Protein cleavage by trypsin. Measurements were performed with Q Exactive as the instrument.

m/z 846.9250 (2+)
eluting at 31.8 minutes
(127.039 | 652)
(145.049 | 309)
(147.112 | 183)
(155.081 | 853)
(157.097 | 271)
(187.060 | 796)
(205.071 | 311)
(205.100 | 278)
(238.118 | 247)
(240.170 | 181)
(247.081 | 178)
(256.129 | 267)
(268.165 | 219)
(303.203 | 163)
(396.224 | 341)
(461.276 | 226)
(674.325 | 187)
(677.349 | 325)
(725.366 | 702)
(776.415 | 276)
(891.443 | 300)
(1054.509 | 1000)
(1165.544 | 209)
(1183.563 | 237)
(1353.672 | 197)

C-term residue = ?
K, that is, lysine.

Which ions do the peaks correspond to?
y1 at 147.112 | y3 at 303.203 | y5 at 461.276 | y7 at 677.349 | y8 at 776.415 | y9 at 891.443 | y10 at 1054.509 | y14^2+ at 725.366 | y11-NH3 at 1165.544 | int(TPG-H2O) at 238.118 | int(TPG) at 256.129 | int(PGL) at 268.165 | int(PGLQ) at 396.224

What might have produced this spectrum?
AATPGLQYDVSESAGVK
Conf.: 99%